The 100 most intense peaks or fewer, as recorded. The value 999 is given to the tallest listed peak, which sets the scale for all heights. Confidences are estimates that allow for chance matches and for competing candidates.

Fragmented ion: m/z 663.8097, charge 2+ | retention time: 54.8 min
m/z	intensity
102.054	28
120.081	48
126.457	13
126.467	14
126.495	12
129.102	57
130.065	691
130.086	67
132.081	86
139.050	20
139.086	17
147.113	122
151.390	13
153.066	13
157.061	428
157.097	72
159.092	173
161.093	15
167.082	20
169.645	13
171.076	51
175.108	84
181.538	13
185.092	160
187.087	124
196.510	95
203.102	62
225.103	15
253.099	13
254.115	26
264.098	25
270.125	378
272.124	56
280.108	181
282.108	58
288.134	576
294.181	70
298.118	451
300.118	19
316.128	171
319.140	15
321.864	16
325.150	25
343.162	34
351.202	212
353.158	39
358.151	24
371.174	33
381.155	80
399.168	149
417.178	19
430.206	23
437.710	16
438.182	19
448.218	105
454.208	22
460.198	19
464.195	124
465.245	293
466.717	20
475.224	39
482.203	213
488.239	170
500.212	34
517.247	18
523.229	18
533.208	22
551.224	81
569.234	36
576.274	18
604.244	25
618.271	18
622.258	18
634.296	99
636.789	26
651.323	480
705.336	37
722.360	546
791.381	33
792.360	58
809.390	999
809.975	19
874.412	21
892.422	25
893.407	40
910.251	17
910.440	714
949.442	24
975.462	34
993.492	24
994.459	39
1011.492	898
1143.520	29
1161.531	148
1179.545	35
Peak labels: 809.390 = y7, 1011.492 = y9, 910.440 = y8, 288.134 = a2, 722.360 = y6, 651.323 = y5, 298.118 = b2-H2O, 465.245 = y4, 351.202 = y3, 159.092 = immonium W, 316.128 = b2, 185.092 = int. TT-H2O, 399.168 = b3-H2O, 147.113 = y1, 448.218 = y4-NH3, 634.296 = y5-NH3, 175.108 = int. TT-CO, 294.181 = y2, 130.086 = y1-NH3, 203.102 = int. TT, 792.360 = y7-NH3, 129.102 = y1-H2O, 120.081 = immonium F, 893.407 = y8-NH3, 994.459 = y9-NH3, 705.336 = y6-NH3, 1179.545 = y10-H2O, 500.212 = b4-H2O, 791.381 = y7-H2O, 102.054 = a1, 892.422 = y8-H2O, 358.151 = int. WNG, 417.178 = b3, 319.140 = int. NGF
Potential peptides:
1) EWTTSAWNGFK | 99%
Modifications: none | Bonds covered: 9 of 10 | Source protein: Transketolase-like pyrimidine-binding domain-containing protein (SMACR_04160, A0A8S8ZP83) | Organism: Sordaria macrospora

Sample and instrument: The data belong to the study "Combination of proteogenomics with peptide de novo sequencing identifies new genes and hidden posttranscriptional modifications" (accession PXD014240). Source species: Sordaria macrospora. Conditions of this sample: strain: R19027 (wild type); genotype: wild type; genome: PRJNA391581; material: mycelium; time: 7 days; medium: BMM liquid medium; method: trypsin digestion, pH 8. Proteins were digested with trypsin.